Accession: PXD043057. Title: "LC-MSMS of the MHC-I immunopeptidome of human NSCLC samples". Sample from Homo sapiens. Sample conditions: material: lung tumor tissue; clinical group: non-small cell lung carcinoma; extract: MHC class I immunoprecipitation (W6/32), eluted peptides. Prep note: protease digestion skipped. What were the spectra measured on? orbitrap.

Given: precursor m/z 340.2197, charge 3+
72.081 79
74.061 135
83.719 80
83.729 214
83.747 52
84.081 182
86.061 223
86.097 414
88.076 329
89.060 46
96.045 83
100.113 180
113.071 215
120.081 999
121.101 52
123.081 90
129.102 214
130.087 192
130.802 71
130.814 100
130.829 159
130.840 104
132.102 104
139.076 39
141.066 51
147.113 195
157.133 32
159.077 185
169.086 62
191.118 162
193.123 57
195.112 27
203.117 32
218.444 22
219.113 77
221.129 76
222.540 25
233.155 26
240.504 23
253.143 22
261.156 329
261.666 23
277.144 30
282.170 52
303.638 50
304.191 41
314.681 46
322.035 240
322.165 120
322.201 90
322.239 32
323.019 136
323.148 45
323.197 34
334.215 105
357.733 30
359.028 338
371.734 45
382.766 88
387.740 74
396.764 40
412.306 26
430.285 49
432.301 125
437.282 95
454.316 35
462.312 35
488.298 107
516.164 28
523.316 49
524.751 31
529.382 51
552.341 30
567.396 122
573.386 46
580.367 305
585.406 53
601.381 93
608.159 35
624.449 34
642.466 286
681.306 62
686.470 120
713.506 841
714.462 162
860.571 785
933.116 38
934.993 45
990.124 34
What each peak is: 147.113 y1 +K, 74.061 y1²⁺, 529.382 y4 +RLL, 642.466 y5 +I, 713.506 y6 +A, 860.571 y7 +F, 159.077 b2 +GT, 129.102 y1-H2O, 130.087 y1-NH3, 141.066 b2-H2O, 314.681 b6-H2O²⁺, 334.215 parent-H2O³⁺, 454.316 internal AIRL, 488.298 internal FAIR, 84.081 Imm-K-NH3, 86.097 Imm-L/I, 120.081 Imm-F
Leading candidate: GTFAIRLLK
Confidence: secure
Other possibilities: none in contention
Mods: none
Elemental formula: C48H83N13O11
Theoretical neutral mass: 1017.6335 Da
Precursor error: +3.7 ppm
Matched intensity: 43%
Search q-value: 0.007
Protein: Serpin B9 (SERPINB9, P50453)
Location: 9-17
Protein's organism: Homo sapiens
Observed mass: 1017.637 Da
Residues the ladder does not order: G1-T2, R6-L8